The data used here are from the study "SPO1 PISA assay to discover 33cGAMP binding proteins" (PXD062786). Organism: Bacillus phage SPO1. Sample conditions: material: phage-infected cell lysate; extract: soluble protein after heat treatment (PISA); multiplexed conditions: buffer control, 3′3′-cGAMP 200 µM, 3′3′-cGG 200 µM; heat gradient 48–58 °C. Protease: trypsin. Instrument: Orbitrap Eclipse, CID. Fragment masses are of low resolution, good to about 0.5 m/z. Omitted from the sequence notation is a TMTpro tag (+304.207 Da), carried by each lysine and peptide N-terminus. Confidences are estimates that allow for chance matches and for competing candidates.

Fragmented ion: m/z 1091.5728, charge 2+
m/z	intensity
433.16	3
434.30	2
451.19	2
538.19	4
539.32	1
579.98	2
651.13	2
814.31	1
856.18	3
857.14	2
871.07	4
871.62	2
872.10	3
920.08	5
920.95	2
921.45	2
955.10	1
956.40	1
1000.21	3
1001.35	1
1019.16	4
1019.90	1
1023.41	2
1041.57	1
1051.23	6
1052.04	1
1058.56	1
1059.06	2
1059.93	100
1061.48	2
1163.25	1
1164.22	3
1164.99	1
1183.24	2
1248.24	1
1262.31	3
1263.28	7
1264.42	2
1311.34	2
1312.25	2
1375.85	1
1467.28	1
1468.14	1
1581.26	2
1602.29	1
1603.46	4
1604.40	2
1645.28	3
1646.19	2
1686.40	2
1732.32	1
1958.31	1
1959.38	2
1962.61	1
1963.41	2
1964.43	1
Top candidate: QM(+15.99)PQDVYEGYLSK
Reliability: good, 90%
Elemental formula: C85[13C]14H154N18[15N]4O30S | Backbone bonds with an ion: 8 of 12 | Order taken from the database: Q1-M2, P3-D5, G9-Y10
Interpreted peaks:
b5	920.08
y5	871.07
b6	1019.16
y2	538.19
y8	1262.31
y6	1000.21
b7-H2O	1164.22
y1	451.19
b2	579.98
b8	1311.34
y3	651.13
b5 13C	920.95
y6 13C	1001.35
y2 13C	539.32